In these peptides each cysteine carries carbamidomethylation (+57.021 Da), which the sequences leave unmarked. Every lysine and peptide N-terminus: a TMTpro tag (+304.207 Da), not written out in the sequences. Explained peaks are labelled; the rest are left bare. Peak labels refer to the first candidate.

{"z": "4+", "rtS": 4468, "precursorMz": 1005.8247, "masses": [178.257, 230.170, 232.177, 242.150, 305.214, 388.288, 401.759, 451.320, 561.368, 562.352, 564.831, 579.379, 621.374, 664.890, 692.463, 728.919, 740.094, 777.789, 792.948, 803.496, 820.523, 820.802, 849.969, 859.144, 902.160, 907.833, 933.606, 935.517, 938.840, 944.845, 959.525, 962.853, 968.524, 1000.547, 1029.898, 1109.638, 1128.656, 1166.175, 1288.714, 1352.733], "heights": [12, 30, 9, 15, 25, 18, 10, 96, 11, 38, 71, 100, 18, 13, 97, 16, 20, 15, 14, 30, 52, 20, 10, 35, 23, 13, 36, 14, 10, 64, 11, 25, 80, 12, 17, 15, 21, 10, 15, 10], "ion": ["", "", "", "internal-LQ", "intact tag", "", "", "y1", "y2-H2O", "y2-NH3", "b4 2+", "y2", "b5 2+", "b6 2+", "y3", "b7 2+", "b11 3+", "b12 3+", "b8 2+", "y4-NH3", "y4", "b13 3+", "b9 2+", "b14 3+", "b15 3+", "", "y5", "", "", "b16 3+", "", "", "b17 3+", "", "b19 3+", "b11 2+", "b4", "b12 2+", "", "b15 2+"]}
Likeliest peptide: KEFDISQQNSKIEDEQALALQLQK [firm]
Modified residues: only the fixed ones | Formula: C153[13C]28H299N37[15N]8O55 | Theoretical neutral mass: 4019.2685 Da | Precursor error: +0.3 ppm | Explained intensity: 84% | Protein: Myosin-6 (Myh6, Q02566) | Position in protein: 1085-1108 | Organism: Mus musculus | Measured neutral mass: 4019.270 Da | Order not shown by the fragments: K1-D4, S10-K11, L18-A19

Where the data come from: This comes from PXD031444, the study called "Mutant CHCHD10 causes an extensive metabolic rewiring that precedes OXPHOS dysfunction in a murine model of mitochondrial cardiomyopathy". The analysed material came from Mus musculus. The protein sample was treated with trypsin for digestion. Fragmentation: HCD; instrument: Orbitrap Fusion Lumos.